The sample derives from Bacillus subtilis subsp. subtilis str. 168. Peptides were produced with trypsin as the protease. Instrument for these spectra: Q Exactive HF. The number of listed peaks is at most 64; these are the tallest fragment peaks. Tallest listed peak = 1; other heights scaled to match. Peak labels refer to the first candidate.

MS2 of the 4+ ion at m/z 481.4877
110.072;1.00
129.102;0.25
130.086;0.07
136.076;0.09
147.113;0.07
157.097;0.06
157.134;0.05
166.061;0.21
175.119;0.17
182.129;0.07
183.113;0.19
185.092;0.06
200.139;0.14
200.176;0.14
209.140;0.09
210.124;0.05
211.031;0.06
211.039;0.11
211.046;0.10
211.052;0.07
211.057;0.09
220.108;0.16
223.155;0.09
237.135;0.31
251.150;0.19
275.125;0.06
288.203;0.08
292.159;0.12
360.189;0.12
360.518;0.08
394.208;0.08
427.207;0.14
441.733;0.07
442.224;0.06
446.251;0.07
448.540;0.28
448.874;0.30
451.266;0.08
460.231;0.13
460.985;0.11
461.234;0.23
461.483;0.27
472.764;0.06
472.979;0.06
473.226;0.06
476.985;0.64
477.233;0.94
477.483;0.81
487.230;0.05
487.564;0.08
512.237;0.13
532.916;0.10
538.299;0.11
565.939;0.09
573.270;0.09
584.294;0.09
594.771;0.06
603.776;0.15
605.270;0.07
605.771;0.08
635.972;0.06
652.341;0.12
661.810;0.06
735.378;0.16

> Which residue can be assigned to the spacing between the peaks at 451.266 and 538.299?
The interval measures 87.033 and matches serine (S), residue mass 87.032.

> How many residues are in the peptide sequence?
The peptide has 16 residues.

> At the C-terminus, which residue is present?
It is arginine (R).

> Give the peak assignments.
110.072 imm(H) | 477.233 parent-NH3++++ | 477.483 parent-NH3++++ isotope | 476.985 parent-H2O++++ | 237.135 internal-VH | 251.150 internal-HL | 175.119 y1+ | 735.378 y6-CH4SO+ | 200.139 a2+ | 512.237 y8++ | 292.159 b5-H2O++ | 652.341 y5+ | 538.299 y4+ | 532.916 y13+++ | 565.939 y14+++ | 573.270 y10-CH4SO++ | 136.076 imm(Y) | 584.294 b5-NH3+ | 223.155 internal-HL-CO | 209.140 internal-VH-CO | 487.564 y12+++ isotope | 605.771 y10++ isotope | 288.203 y2+ | 451.266 y3+ | 446.251 b4-H2O+ | 441.733 b8-H2O++ | 605.270 y10++ | 275.125 internal-HH | 661.810 y11++ | 442.224 b8-NH3++ | 487.230 y12+++ | 210.124 b2-H2O+

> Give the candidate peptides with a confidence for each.
QVVHHLADSHM(ox)NSYIR
Est. probability: 99%